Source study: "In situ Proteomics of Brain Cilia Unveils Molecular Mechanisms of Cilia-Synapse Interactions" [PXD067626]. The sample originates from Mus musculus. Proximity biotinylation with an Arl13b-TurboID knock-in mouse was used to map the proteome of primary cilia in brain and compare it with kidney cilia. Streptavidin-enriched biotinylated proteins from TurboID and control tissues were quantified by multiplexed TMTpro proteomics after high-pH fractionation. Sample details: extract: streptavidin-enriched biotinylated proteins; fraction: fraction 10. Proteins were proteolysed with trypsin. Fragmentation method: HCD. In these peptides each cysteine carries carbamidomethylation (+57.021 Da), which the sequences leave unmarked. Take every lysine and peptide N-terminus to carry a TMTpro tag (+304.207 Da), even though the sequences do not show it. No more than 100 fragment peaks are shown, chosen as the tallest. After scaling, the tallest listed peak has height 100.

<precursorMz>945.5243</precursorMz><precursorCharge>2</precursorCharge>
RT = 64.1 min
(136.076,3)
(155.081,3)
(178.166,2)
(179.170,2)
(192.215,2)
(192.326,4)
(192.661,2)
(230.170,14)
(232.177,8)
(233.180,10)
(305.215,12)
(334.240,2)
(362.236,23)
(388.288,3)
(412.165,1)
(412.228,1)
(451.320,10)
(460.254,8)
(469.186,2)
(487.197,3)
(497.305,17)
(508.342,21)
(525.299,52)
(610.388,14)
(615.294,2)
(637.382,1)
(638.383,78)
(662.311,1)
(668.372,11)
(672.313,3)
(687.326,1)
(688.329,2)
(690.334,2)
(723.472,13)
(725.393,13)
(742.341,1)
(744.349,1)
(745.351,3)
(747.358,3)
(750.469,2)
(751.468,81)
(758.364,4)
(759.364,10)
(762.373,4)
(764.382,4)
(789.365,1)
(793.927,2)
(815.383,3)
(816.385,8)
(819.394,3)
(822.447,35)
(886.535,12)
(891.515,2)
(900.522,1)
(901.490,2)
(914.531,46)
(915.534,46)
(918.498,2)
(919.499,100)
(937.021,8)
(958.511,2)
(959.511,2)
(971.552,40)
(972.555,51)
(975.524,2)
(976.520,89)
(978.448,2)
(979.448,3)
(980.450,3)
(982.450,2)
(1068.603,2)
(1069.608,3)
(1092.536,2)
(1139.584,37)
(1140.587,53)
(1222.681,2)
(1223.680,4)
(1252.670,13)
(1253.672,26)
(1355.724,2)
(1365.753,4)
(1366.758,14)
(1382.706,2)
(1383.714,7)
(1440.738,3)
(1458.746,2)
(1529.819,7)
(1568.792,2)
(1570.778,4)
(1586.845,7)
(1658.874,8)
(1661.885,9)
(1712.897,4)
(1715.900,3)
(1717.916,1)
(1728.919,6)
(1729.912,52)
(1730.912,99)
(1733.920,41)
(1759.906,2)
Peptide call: GYLLYGPPGCGK
Conf.: confident
Next best: none
Molecular formula: C75[13C]14H138N16[15N]4O22S | Monoisotopic mass: 1889.0366 Da | Error: -1.4 ppm | Backbone bonds with an ion: 11 of 11 | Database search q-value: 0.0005 | Neutral mass: 1889.034 Da
Annotated peaks:
451.320  y1
508.342  y2
668.372  y3
725.393  y4
822.447  y5
919.499  y6
460.254  y6^2
976.520  y7
1139.584  y8
1252.670  y9
1365.753  y10
362.236  b1
525.299  b2
638.383  b3
751.468  b4
914.531  b5
971.552  b6
1068.603  b7
1222.681  b9
1382.706  b10
334.240  a1
497.305  a2
610.388  a3
723.472  a4
886.535  a5
937.021  prec-NH3^2
155.081  int. GP
412.165  int. PPGC
469.186  int. PPGCG
136.076  imm. Y
305.215  tag ion
915.534  b5 M+1
1069.608  b7 M+1